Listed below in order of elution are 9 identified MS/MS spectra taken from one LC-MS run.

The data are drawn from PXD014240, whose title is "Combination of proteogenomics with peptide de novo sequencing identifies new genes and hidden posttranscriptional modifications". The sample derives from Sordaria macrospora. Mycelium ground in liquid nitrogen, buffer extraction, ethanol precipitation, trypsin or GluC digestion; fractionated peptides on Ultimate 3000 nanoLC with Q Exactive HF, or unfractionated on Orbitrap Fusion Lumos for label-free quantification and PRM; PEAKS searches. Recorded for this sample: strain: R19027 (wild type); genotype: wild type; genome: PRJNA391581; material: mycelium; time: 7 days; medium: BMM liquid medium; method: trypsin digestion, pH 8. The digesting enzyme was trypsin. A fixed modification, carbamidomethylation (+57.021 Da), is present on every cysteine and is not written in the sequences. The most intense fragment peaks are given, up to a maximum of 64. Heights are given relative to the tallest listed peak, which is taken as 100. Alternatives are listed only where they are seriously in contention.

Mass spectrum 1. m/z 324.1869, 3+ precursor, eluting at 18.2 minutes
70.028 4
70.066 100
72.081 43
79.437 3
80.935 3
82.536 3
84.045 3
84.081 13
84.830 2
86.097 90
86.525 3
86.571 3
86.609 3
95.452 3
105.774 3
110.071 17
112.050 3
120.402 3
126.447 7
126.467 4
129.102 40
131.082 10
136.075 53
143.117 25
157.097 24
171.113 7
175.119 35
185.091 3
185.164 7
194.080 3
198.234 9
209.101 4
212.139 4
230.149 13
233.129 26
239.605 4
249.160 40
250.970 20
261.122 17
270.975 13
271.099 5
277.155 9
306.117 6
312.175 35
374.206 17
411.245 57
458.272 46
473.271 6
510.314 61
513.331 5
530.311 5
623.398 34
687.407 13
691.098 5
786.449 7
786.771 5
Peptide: SPYLVVHR
ID confidence: near certain, 99%
Alternative assignments: none
Precursor mass error: -0.8 ppm
Matched intensity: 68%
Protein: FAD-binding domain-containing protein (SMACR_01194, A0A8S8ZUL3)
Assigned peaks: y1 = 175.119, y2 = 312.175, y3 = 411.245, y4 = 510.314, y5 = 623.398, b2 = 185.091, a2 = 157.097, PY-CO internal = 233.129, YL-CO internal = 249.160, PY internal = 261.122, YL internal = 277.155, PYL internal = 374.206, PYLV internal = 473.271, imm. P = 70.066, imm. V = 72.081, imm. L/I = 86.097, imm. H = 110.071, imm. Y = 136.075

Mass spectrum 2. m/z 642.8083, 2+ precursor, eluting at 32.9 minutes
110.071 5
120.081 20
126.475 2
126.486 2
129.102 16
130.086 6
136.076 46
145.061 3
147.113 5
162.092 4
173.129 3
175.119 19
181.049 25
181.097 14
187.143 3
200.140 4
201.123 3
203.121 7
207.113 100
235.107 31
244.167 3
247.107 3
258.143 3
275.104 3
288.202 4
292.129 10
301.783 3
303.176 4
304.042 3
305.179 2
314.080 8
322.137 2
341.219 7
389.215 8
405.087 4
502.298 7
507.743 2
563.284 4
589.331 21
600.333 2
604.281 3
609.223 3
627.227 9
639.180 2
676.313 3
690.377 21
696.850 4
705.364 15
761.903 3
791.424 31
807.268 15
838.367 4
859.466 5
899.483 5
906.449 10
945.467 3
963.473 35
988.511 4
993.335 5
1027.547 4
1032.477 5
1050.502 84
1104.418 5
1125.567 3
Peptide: SFSGDTTSIVDR
ID confidence: near certain, 99%
Alternative assignments: none
Precursor mass error: +2.1 ppm
Matched intensity: 59%
Protein: RNA helicase (SMACR_07074, A0A8S8ZKV6)
Assigned peaks: y1 = 175.119, y3 = 389.215, y4 = 502.298, y5 = 589.331, y6 = 690.377, y7 = 791.424, y8 = 906.449, y9 = 963.473, y10 = 1050.502, b2 = 235.107, b3 = 322.137, y9-H2O = 945.467, a2 = 207.113, SG internal = 145.061, SI-CO internal = 173.129, SI internal = 201.123, FSG internal = 292.129, imm. F = 120.081

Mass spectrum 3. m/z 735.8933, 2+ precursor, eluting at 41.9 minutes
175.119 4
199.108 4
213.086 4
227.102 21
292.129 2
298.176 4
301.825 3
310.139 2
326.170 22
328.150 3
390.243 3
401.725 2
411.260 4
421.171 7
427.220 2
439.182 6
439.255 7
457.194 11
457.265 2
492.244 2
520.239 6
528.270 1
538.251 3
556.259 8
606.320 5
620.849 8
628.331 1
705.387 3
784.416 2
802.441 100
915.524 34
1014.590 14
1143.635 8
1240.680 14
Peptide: (ac)-STPEVLPVSESKR
ID confidence: near certain, 99%
Alternative assignments: none
Precursor mass error: -0.4 ppm
Matched intensity: 90%
Protein: NEDD8-activating enzyme E1 catalytic subunit (SMACR_05822, A0A8S8ZHT9)
Assigned peaks: y1 = 175.119, y3 = 390.243, y5 = 606.320, y6 = 705.387, y7 = 802.441, y7²⁺ = 401.725, y8 = 915.524, y9 = 1014.590, y10 = 1143.635, y11 = 1240.680, y11²⁺ = 620.849, b3 = 328.150, b4 = 457.194, b5 = 556.259, b2-H2O = 213.086, b3-H2O = 310.139, b4-H2O = 439.182, b5-H2O = 538.251, TP internal = 199.108, PE internal = 227.102, PEV internal = 326.170, TPEV internal = 427.220, PEVL internal = 439.255, PVSESK internal = 628.331

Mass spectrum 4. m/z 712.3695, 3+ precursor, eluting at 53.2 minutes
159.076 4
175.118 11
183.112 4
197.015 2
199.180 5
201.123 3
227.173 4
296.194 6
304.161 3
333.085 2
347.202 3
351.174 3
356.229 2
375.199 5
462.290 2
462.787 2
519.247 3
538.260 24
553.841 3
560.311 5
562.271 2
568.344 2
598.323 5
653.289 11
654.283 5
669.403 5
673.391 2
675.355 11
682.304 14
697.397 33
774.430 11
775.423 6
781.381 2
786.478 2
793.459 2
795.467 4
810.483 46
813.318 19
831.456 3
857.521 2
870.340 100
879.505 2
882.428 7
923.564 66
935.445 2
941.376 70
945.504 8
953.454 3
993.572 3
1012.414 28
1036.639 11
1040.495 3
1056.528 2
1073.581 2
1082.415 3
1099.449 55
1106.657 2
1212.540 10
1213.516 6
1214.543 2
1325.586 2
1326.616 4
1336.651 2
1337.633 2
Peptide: KAGVQNVLLISAAGCDYAER
ID confidence: near certain, 99%
Alternative assignments: none
Precursor mass error: +1.2 ppm
Matched intensity: 77%
Protein: NmrA-like domain-containing protein (SMACR_07352, A0A8S8ZP32)
Assigned peaks: y1 = 175.118, y2 = 304.161, y3 = 375.199, y4 = 538.260, y5 = 653.289, y6 = 813.318, y7 = 870.340, y8 = 941.376, y9 = 1012.414, y10 = 1099.449, y11 = 1212.540, b4 = 356.229, b6 = 598.323, b7 = 697.397, b8 = 810.483, b9 = 923.564, b9²⁺ = 462.290, y10-NH3 = 1082.415, b2-NH3 = 183.112, b8-NH3 = 793.459, b11-NH3 = 1106.657, a7 = 669.403, SA internal = 159.076, LL-CO internal = 199.180, IS internal = 201.123, LL internal = 227.173, GCD internal = 333.085
Probable co-eluting peptide: HNVPNIVFSSSATVYGDATR [z=3] - y3 = 347.202, b3 = 351.174, b5 = 562.271, b6 = 675.355, b7 = 774.430, y7 = 781.381, y8 = 882.428, y10 = 1040.495

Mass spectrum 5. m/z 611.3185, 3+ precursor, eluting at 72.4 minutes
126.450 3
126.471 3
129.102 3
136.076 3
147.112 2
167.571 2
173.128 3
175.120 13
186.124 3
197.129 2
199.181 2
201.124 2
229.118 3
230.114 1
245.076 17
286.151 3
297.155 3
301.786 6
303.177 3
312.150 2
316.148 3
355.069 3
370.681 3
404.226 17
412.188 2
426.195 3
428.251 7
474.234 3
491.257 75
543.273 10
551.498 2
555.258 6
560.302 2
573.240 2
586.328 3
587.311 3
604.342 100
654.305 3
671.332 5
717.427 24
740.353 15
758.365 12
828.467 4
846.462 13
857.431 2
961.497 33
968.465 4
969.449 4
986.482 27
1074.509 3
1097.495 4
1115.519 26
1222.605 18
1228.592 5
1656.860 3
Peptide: (ac)-SGKLDQSLDEILSTQR
ID confidence: near certain, 99%
Alternative assignments: none
Precursor mass error: +0.7 ppm
Matched intensity: 86%
Protein: RRM domain-containing protein (SMACR_02477, A0A8S8ZGJ9)
Assigned peaks: y1 = 175.120, y2 = 303.177, y3 = 404.226, y4 = 491.257, y5 = 604.342, y6 = 717.427, y7 = 846.462, y8 = 961.497, b4 = 428.251, b5 = 543.273, b6 = 671.332, b7 = 758.365, b9 = 986.482, b10 = 1115.519, b11 = 1228.592, y2-NH3 = 286.151, y4-NH3 = 474.234, y5-H2O = 586.328, y5-NH3 = 587.311, y7-H2O = 828.467, b3-H2O = 297.155, b6-NH3 = 654.305, b7-H2O = 740.353, b7-H2O²⁺ = 370.681, b9-H2O = 968.465, b9-NH3 = 969.449, b10-H2O = 1097.495, SL-CO internal = 173.128, GK internal = 186.124, SL internal = 201.124, LD internal = 229.118, TQ internal = 230.114, DE internal = 245.076, SLD internal = 316.148

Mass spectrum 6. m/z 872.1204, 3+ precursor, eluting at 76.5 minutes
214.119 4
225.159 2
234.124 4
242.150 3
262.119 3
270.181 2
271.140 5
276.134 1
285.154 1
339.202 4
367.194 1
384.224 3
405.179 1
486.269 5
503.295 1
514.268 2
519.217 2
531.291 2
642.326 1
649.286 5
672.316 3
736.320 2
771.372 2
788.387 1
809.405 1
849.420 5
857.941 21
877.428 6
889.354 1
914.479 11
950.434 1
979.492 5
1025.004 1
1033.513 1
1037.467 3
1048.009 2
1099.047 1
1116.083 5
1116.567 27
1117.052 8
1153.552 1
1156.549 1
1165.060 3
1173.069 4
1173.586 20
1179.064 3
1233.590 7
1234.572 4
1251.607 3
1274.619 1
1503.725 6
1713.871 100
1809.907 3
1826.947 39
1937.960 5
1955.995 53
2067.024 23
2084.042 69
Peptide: LGVNFQELPINRPVCPVMNFNR
ID confidence: very likely, 90%
Alternative assignments: none
Precursor mass error: +3.3 ppm
Matched intensity: 71%
Protein: Catalase (SMACR_04557, A0A8S8ZIV8)
Assigned peaks: y7 = 877.428, y8 = 1037.467, y10 = 1233.590, y12 = 1503.725, y14 = 1713.871, y15 = 1826.947, y16 = 1955.995, y17 = 2084.042, y18²⁺ = 1116.083, y19²⁺ = 1173.069, b3 = 270.181, b4 = 384.224, b5 = 531.291, b7 = 788.387, y15-NH3 = 1809.907, y16-H2O = 1937.960, y17-NH3 = 2067.024, y17-H2O²⁺ = 1033.513, b4-NH3 = 367.194, b5-NH3 = 514.268, b6-NH3 = 642.326, b7-NH3 = 771.372, a5 = 503.295, VN internal = 214.119, NF-CO internal = 234.124, NF internal = 262.119, GVN internal = 271.140, FQ internal = 276.134, FQE internal = 405.179, NFQE internal = 519.217

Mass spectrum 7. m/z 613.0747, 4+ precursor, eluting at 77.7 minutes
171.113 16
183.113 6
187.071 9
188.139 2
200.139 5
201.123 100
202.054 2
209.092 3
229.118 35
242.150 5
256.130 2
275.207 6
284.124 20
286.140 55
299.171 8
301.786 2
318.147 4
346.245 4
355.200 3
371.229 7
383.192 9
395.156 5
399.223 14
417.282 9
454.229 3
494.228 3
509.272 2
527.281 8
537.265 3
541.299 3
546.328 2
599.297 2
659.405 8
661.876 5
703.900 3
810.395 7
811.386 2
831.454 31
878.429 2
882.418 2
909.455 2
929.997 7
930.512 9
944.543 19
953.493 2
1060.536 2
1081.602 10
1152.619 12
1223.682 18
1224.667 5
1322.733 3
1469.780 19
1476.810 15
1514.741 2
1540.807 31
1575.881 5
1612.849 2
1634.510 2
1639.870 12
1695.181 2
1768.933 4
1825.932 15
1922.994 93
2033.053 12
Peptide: DLGLQPGEVAM(ox)VAAHLGDLEAAKK
ID confidence: near certain, 99%
Alternative assignments: none
Precursor mass error: +0.6 ppm
Matched intensity: 90%
Protein: Haloacid dehalogenase (SMACR_03106, A0A8S8ZY02)
Assigned peaks: y2 = 275.207, y3 = 346.245, y4 = 417.282, y5 = 546.328, y6 = 659.405, y8 = 831.454, y9 = 944.543, y10 = 1081.602, y10²⁺ = 541.299, y11 = 1152.619, y12 = 1223.682, y13 = 1322.733, y13²⁺ = 661.876, y14 = 1469.780, y15 = 1540.807, y16 = 1639.870, y17 = 1768.933, y18 = 1825.932, y19 = 1922.994, b2 = 229.118, b3 = 286.140, b4 = 399.223, b5 = 527.281, b8 = 810.395, b9 = 909.455, y15-CH4SO = 1476.810, y16-CH4SO = 1575.881, y19-NH3²⁺ = 953.493, y20-H2O = 2033.053, b5-H2O = 509.272, a2 = 201.123, a4 = 371.229, LG internal = 171.113, GE internal = 187.071, AK internal = 200.139, LQ internal = 242.150, PGE internal = 284.124, GLQ internal = 299.171, VAM(ox) internal = 318.147, PGEV internal = 383.192, PGEVA internal = 454.229

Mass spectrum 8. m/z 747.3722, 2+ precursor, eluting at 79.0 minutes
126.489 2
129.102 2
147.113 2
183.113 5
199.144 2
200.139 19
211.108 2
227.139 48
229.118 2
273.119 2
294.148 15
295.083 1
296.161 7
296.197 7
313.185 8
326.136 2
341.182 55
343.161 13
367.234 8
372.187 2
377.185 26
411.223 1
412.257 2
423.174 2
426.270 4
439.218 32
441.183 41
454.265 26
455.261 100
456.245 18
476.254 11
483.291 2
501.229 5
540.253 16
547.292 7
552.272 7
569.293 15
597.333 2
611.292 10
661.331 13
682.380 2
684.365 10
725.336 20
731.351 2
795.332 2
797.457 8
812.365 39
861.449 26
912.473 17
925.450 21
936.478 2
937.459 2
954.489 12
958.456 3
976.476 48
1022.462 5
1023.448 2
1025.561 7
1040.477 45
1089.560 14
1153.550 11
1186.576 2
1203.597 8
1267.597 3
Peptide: (ac)-ALNLDLSNAVM(ox)M(ox)K
ID confidence: near certain, 99%
Alternative assignments: none
Precursor mass error: +2.2 ppm
Matched intensity: 71%
Protein: T-complex protein 1 subunit epsilon (SMACR_06155, A0A8S8ZFU0)
Assigned peaks: y1 = 147.113, y2 = 294.148, y3 = 441.183, y4 = 540.253, y5 = 611.292, y6 = 725.336, y7 = 812.365, y8 = 925.450, y9 = 1040.477, y10 = 1153.550, y11 = 1267.597, b2 = 227.139, b3 = 341.182, b4 = 454.265, b5 = 569.293, b6 = 682.380, b9 = 954.489, y1-H2O = 129.102, y3-CH4SO = 377.185, y3-H2O = 423.174, y4-CH4SO = 476.254, y5-CH4SO = 547.292, y6-CH4SO = 661.331, y7-NH3 = 795.332, y8-CH4SO = 861.449, y9-CH4SO = 976.476, y9-H2O = 1022.462, y9-NH3 = 1023.448, y10-CH4SO = 1089.560, y11-CH4SO = 1203.597, b5-NH3 = 552.272, b9-H2O = 936.478, b9-NH3 = 937.459, a2 = 199.144, a3 = 313.185, a4 = 426.270, LD internal = 229.118, SNA internal = 273.119, NLD internal = 343.161, SNAV internal = 372.187, LNLD internal = 456.245

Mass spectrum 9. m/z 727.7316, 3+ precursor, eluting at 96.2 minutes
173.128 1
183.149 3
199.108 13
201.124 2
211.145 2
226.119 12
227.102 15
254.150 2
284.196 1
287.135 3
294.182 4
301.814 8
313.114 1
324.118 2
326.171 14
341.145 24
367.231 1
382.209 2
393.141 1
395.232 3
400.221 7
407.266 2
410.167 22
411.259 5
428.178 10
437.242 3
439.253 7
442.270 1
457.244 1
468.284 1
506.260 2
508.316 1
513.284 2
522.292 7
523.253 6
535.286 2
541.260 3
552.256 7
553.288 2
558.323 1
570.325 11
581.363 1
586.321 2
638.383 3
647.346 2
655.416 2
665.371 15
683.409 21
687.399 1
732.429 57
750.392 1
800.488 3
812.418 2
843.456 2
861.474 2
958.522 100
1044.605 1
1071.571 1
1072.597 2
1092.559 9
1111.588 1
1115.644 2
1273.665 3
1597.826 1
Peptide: LSAQLGLPQDSLPEPIDIFK
ID confidence: near certain, 99%
Alternative assignments: none
Precursor mass error: +0.0 ppm
Matched intensity: 76%
Protein: Protein kinase domain-containing protein (SMACR_02970, A0A8S9A330)
Assigned peaks: y2 = 294.182, y3 = 407.266, y4 = 522.292, y6 = 732.429, y7 = 861.474, y8 = 958.522, y11 = 1273.665, b2 = 201.124, b4 = 400.221, b6 = 570.325, b7 = 683.409, y7-H2O = 843.456, b3-H2O = 254.150, b4-H2O = 382.209, b11-H2O = 1092.559, a2 = 173.128, a7 = 655.416, LP-CO internal = 183.149, PE-CO internal = 199.108, LP internal = 211.145, PQ internal = 226.119, PE internal = 227.102, LGL internal = 284.196, SAQ internal = 287.135, PID internal = 326.171, PQD internal = 341.145, PQDS internal = 428.178, LPEP internal = 437.242, PIDI internal = 439.253, PQDSL internal = 541.260, PIDIF internal = 586.321